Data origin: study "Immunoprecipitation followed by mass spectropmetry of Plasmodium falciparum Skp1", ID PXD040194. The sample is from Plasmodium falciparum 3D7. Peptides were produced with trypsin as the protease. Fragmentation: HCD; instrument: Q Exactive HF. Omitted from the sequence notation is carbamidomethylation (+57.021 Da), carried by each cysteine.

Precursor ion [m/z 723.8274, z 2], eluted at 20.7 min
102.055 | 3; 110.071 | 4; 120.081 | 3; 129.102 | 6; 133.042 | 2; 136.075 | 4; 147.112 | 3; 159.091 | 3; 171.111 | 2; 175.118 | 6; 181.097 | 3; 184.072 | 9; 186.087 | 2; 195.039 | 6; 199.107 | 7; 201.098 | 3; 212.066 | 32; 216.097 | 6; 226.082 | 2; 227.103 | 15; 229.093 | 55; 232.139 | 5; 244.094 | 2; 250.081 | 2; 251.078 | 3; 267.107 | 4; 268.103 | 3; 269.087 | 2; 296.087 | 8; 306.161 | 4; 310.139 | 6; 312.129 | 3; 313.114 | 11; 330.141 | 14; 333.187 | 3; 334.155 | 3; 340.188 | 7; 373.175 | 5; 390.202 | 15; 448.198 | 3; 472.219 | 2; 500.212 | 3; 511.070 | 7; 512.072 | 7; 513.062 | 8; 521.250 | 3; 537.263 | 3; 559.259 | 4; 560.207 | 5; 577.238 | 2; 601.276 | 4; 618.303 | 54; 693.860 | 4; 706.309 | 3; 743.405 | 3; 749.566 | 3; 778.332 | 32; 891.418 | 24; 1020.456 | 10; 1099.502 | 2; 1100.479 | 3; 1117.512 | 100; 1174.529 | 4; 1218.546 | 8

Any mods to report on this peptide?
Negative.

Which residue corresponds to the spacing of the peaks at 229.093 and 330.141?
Measured gap 101.048 versus residue mass 101.048: a match to threonine (T).

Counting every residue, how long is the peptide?
13 residues in total.

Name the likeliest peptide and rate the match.
NNTPELCPMGTGR - very high

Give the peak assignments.
175.118 y1
232.139 y2
333.187 y3
521.250 y5
618.303 y6
778.332 y7
891.418 y8
1020.456 y9
1117.512 y10
559.259 y10++
229.093 b2
330.141 b3
601.276 y6-NH3
1099.502 y10-H2O
1100.479 y10-NH3
212.066 b2-NH3
312.129 b3-H2O
313.114 b3-NH3
201.098 a2
171.111 TP-CO internal
181.097 TP-H2O internal
199.107 TP internal
216.097 NT internal
227.103 PE internal
340.188 PEL internal
102.055 E immonium
133.042 C(cam) immonium

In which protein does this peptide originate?
Heat shock protein 110 (PF3D7_0708800, Q8IC01), residues 259 to 271.

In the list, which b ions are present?
b2 and b3.

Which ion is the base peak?
m/z 1117.512 is identified as y10, representing the last 10 residues (PELCPMGTGR), charge 1+.

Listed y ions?
y1, y2, y3, y5, y6, y7, y8, y9 and y10.